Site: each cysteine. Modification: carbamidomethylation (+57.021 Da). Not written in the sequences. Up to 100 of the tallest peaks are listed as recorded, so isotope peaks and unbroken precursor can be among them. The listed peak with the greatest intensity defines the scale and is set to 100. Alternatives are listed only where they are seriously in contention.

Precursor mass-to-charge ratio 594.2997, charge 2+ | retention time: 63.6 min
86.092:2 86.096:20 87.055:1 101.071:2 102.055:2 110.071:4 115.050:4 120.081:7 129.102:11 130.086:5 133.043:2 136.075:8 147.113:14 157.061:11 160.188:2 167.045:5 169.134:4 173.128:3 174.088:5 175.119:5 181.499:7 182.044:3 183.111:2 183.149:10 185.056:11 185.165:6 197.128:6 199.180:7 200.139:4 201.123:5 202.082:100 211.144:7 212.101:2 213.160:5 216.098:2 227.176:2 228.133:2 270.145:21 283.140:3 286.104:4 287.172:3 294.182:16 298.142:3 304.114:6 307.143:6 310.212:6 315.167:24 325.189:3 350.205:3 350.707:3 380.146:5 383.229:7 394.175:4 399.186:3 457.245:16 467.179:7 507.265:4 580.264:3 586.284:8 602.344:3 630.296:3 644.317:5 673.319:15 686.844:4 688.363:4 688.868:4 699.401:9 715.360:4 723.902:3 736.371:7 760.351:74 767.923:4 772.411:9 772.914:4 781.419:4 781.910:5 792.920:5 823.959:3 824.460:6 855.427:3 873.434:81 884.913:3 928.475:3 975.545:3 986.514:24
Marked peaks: 147.11 (y1 +K); 294.18 (y2 +F); 457.25 (y3 +Y); 586.28 (y4 +E); 673.32 (y5 +S); 760.35 (y6 +S); 873.43 (y7 +L); 986.51 (y8 +I); 202.08 (b2 +SN); 315.17 (b3 +I); 129.10 (y1-18); 130.09 (y1-17); 855.43 (y7-18); 185.06 (b2-17); 298.14 (b3-17); 174.09 (a2); 287.17 (a3); 173.13 (LS-28 internal); 183.11 (LS-18 internal); 199.18 (IL-28 internal); 200.14 (NI-28 internal); 201.12 (LS internal); 227.18 (IL internal); 228.13 (NI internal); 286.10 (SSE-18 internal); 304.11 (SSE internal); 380.15 (SEY internal); 467.18 (SSEY internal); 86.10 (immonium L/I); 87.06 (immonium N); 102.06 (immonium E); 120.08 (immonium F); 136.08 (immonium Y)
Match: SNILSSEYFK 99%
PTMs: none
Formula: C54H82N12O18
Calculated mass: 1186.5870 Da
Precursor mass error: -1.8 ppm
Cleavages seen: 8 of 9
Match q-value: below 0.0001
Neutral mass: 1186.585 Da
Order taken from the database: S1-N2

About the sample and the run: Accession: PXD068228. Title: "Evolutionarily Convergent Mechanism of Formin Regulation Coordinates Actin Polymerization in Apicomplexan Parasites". This sample is of Toxoplasma gondii ME49 origin. Conditions of this sample: strain: ME49; extract: in-gel tryptic digest. The digesting enzyme was trypsin. Mass spectrometer: Orbitrap Eclipse.